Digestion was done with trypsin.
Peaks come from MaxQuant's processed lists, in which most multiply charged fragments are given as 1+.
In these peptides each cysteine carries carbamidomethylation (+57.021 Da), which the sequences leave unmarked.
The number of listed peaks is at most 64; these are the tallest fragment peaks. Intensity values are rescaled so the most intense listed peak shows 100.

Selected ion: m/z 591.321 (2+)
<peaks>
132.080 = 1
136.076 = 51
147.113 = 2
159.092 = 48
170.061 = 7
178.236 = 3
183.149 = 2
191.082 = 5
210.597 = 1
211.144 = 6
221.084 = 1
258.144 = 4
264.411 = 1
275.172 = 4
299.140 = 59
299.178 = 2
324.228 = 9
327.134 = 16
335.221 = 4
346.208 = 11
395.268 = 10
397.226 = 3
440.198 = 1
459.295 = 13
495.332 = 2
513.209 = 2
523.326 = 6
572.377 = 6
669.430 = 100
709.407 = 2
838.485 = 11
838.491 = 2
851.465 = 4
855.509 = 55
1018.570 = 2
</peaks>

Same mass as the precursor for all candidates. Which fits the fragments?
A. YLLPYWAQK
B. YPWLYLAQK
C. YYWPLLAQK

C, i.e. YYWPLLAQK. Matched b and y ions stand at 4 for A, 5 for B and 11 for C.

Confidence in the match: very strong, 99%
Ions assigned: 136.08 imm. Y, 147.11 y1, 159.09 imm. W, 183.15 int(PL-CO), 211.14 int(PL), 258.14 y2-NH3, 275.17 y2, 299.14 a2, 324.23 int(PLL), 327.13 b2, 335.22 y6++, 346.21 y3, 395.27 int(PLLA), 397.23 int(WPL), 459.30 y4, 513.21 b3, 523.33 int(PLLAQ), 572.38 y5, 669.43 y6, 838.49 y7-NH3, 855.51 y7, 1018.57 y8